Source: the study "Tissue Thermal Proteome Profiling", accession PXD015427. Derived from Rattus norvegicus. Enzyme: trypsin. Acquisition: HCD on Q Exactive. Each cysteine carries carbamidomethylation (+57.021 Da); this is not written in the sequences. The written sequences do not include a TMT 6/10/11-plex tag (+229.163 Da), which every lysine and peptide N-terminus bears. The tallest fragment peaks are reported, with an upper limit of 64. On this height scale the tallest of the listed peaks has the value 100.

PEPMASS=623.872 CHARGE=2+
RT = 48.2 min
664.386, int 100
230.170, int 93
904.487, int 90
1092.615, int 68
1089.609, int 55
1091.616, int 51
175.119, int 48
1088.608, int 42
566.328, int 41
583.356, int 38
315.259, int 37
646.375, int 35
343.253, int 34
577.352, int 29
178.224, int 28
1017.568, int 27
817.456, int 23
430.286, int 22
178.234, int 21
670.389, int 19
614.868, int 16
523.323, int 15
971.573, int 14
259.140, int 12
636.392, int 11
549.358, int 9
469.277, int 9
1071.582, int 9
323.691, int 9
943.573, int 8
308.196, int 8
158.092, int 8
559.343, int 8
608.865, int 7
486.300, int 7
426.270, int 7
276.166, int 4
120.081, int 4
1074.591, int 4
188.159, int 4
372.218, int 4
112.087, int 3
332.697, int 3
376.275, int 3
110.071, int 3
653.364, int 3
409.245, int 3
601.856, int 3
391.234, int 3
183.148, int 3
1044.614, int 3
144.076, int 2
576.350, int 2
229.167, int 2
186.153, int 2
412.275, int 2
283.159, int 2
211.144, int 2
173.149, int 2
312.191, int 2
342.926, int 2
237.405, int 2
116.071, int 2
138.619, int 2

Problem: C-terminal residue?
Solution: Residue: arginine (R).

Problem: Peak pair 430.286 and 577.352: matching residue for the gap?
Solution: Between the peaks lies a gap of 147.066, matching phenylalanine (F), for which the residue mass is 147.068.

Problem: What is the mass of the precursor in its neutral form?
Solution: 1245.729 Da, the result of (m/z minus 1.00728) times 2.

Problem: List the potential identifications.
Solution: ISFSPPLTR (prob. 0.99)

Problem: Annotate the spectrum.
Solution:
175.119	y1
276.166	y2
486.300	y4
583.356	y5
670.389	y6
817.456	y7
904.487	y8
343.253	b1
430.286	b2
577.352	b3
664.386	b4
971.573	b7
158.092	y1-NH3
259.140	y2-NH3
469.277	y4-NH3
566.328	y5-NH3
653.364	y6-NH3
412.275	b2-H2O
559.343	b3-H2O
646.375	b4-H2O
315.259	a1
549.358	a3
636.392	a4
943.573	a7
614.868	prec-H2O++
183.148	int(PL-CO)
211.144	int(PL)
308.196	int(PPL)
312.191	int(PLT)
409.245	int(PPLT)
112.087	imm R-NH3
120.081	imm F
230.170	cleaved tag

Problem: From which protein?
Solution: Amine oxidase (Il4i1, D3ZN20), residues 337 to 345.

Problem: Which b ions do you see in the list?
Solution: b1, b2, b3, b4 and b7.